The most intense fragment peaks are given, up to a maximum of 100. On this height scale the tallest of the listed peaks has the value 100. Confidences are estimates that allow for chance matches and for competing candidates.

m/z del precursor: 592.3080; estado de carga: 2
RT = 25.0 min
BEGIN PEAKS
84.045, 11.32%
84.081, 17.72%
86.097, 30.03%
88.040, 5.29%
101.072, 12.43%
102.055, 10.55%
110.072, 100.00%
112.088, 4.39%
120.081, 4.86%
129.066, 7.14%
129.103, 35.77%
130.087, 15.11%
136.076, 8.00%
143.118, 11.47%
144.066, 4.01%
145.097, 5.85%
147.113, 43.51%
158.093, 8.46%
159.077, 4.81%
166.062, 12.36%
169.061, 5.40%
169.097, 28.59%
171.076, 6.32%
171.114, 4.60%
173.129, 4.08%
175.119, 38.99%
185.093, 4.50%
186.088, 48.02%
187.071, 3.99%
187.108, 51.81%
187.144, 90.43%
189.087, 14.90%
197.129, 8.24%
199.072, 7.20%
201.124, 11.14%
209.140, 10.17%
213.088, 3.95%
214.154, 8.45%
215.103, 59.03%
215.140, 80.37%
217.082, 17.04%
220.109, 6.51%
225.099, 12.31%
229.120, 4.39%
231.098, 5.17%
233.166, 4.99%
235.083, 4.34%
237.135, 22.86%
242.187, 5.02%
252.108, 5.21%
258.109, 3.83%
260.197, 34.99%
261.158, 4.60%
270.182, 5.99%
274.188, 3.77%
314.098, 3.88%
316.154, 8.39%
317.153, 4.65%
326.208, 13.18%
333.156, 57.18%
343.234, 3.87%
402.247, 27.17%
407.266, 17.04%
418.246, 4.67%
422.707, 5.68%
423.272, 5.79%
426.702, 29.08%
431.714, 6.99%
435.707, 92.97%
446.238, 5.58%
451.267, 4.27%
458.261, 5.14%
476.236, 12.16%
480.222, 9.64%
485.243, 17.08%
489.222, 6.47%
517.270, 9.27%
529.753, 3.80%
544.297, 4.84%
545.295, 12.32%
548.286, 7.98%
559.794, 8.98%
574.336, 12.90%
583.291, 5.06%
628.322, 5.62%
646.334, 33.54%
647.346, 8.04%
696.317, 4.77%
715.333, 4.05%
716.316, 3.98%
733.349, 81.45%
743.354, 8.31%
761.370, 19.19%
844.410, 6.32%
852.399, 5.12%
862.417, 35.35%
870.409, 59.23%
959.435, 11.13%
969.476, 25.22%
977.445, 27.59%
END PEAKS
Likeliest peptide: TLVHSEDQVR
Certainty: 99%
Modifications: none | Chemical formula: C49H82N16O18 | Matched intensity: 50% | Species: Caenorhabditis elegans
Assigned peaks:
H immonium	110.07
y7^2+	435.71
a2	187.14
y6	733.35
b2	215.14
y7	870.41
y1	175.12
L/I immonium	86.10
y7-H2O^2+	426.70
y3	402.25
y8	969.48
VH internal	237.14
y8^2+	485.24
SE internal	217.08
SE-CO internal	189.09
Q immonium	101.07
HS internal	225.10
y8-H2O^2+	476.24
E-H2O immonium	84.05
E immonium	102.06
VH-CO internal	209.14
y4	517.27
y1-NH3	158.09
b2-H2O	197.13
SE-H2O internal	199.07
a4	423.27
D immonium	88.04
y7-H2O	852.40
R-NH3 immonium	112.09
b4	451.27
y6-H2O	715.33
y6-NH3	716.32
y2	274.19

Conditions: Species in the dataset: Caenorhabditis elegans and Homo sapiens. Cleavage enzyme: trypsin. Instrument and fragmentation method: Q Exactive HF, HCD.